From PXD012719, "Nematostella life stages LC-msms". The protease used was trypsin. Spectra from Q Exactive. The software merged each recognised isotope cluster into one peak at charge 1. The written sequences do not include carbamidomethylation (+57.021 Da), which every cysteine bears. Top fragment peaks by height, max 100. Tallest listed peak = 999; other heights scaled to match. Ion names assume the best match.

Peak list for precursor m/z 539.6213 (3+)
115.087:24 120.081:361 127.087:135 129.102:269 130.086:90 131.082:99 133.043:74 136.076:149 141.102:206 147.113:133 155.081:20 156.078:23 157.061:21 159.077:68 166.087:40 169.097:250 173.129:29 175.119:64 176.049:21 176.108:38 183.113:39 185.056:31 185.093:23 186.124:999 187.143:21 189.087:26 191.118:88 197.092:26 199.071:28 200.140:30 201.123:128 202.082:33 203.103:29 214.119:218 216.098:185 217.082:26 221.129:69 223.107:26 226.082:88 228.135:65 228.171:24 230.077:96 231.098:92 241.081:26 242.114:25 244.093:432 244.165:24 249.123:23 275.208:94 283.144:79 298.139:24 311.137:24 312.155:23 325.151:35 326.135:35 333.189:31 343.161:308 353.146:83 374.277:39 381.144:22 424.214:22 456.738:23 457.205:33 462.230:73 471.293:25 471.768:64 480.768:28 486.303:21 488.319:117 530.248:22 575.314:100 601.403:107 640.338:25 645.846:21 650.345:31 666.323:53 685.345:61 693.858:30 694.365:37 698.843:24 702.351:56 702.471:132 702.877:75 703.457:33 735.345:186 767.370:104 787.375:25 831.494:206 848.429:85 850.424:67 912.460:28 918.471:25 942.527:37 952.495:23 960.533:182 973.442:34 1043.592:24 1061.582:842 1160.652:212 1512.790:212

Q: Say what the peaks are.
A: 147.113: y1 +K, 275.208: y2 +K, 374.277: y3 +V, 488.319: y4 +N, 601.403: y5 +L, 831.494: y7 +ET, 960.533: y8 +E, 480.768: y8^2+, 1061.582: y9 +T, 1160.652: y10 +V, 214.119: b2 +NV, 457.205: b4 +NE, 129.102: y1-H2O, 130.086: y1-NH3, 471.293: y4-NH3, 942.527: y8-H2O, 471.768: y8-H2O^2+, 693.858: y12-NH3^2+, 197.092: b2-NH3, 311.137: b3-NH3, 186.124: a2, 325.151: int. VNE-H2O, 343.161: int. VNE, 694.365: y12-NH3^2+ iso1

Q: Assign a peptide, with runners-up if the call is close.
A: NVNEVTEETLNVKK
Confidence in the match: 98%
Could also be: n/a

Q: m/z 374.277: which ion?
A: Identity of m/z 374.277: y3 - the last 3 residues (VKK), charge 1+.

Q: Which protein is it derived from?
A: Peptidase S1 domain-containing protein (NEMVEDRAFT_v1g124644, A7SNB8), residues 64 to 77.